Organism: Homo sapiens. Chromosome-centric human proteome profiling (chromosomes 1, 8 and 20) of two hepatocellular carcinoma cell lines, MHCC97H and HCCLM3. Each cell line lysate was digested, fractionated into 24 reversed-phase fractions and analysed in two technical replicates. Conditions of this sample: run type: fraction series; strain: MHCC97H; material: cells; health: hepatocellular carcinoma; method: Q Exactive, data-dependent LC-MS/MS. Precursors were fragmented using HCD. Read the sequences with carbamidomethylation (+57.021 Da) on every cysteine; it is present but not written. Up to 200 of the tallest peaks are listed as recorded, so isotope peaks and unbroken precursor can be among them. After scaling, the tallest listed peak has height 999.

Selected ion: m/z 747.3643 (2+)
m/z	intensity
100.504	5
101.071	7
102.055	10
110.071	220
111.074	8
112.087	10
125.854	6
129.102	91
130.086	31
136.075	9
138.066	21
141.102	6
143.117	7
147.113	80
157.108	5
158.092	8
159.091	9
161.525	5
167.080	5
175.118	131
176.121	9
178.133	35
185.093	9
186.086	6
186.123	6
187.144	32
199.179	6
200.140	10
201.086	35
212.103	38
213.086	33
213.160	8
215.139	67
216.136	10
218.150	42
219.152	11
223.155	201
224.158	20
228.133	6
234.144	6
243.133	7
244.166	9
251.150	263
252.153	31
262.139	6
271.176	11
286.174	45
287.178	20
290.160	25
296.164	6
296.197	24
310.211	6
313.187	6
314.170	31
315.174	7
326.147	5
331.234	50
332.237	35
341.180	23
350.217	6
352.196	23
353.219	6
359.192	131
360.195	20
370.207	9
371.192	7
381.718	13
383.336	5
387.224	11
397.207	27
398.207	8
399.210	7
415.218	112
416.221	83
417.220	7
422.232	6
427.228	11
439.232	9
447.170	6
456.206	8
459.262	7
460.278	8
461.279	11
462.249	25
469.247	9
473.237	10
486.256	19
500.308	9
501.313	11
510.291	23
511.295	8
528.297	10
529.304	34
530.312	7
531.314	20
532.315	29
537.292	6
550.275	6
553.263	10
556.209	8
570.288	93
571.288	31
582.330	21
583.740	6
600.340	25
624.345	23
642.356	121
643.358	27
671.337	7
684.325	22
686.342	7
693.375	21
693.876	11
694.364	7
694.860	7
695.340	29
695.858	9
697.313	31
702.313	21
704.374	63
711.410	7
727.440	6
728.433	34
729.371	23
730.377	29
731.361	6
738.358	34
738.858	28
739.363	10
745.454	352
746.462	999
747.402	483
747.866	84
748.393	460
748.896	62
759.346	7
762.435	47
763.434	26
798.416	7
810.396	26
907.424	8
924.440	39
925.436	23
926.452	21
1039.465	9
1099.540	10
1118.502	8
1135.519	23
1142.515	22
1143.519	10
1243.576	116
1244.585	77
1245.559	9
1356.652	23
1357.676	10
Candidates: {"HLTSEELNPNPDK": 0.99}
Modified residues: none | Calculated mass: 1492.7158 Da | Precursor mass error: -1.2 ppm | Bonds covered: 12 of 12 | Taxon: Homo sapiens | Order not fixed by the main ion series: none
Peak labels:
mz,ion
102.06,imm E
110.07,imm H
111.07,imm H isotope
129.10,y1-H2O
130.09,y1-NH3
147.11,y1
185.09,PD-CO internal
187.14,LT-CO internal
200.14,LN-CO internal
212.10,NP internal
213.09,PD internal
215.14,LT internal
223.16,a2
224.16,a2 isotope
228.13,LN internal
243.13,EL internal
251.15,b2
252.15,b2 isotope
262.14,y2
326.15,NPN internal
341.18,y3-H2O
352.20,b3
359.19,y3
360.20,y3 isotope
439.23,b4
447.17,TSEE internal
456.21,y4-NH3
473.24,y4
553.26,y5-NH3
570.29,y5
571.29,y5 isotope
684.33,y6
697.31,b6
738.36,precursor-H2O++
738.86,precursor-H2O++ isotope
739.36,precursor-H2O++ 2nd isotope
810.40,b7
907.42,b8-NH3
924.44,b8
925.44,b8 isotope
926.45,y8
1118.50,b10-NH3
1142.52,y10
1143.52,y10 isotope
1243.58,y11
1244.59,y11 isotope
1356.65,y12